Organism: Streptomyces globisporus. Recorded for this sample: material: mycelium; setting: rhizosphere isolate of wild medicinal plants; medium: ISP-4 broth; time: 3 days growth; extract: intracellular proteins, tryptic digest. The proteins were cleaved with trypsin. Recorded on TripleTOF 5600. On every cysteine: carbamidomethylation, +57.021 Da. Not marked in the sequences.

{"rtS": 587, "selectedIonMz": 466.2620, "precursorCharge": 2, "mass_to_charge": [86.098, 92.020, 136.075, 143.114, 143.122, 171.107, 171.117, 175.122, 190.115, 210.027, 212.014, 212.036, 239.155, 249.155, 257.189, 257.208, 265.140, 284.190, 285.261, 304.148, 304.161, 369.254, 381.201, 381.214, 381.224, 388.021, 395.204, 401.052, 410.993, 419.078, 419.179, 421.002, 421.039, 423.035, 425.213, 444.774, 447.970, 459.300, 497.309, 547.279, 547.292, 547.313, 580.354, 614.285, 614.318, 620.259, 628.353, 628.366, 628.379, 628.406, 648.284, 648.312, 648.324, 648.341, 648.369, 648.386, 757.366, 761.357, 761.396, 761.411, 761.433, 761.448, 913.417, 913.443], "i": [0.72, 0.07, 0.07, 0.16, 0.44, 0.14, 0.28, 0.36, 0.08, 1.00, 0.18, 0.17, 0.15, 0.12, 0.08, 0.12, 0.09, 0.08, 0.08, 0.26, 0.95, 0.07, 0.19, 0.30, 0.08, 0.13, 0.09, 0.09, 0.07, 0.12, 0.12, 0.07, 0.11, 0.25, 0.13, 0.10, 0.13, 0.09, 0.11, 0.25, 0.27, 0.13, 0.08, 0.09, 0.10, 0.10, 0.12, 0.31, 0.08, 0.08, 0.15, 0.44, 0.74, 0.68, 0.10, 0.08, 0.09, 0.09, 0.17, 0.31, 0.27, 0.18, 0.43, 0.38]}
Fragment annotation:
| m/z | ion |
|---|---|
| 304.161 | y_2 |
| 648.324 | y_5 |
| 86.098 | Imm-L/I |
| 175.122 | y_1 |
| 761.411 | y_6 |
| 628.366 | b_6 |
| 381.214 | y_6 2+ |
| 547.279 | y_4 |
| 265.140 | y_4-H2O 2+ |
Plausible peptides:
1) GLITKDER 0.99
Modifications: none | Chemical formula: C39H70N12O14 | Calculated monoisotopic mass: 930.5134 Da | Precursor error: -4.3 ppm | Explained intensity: 30% | Source protein: DNA-directed RNA polymerase subunit beta' (rpoC, A0A423V2V0) | Organism: Streptomyces globisporus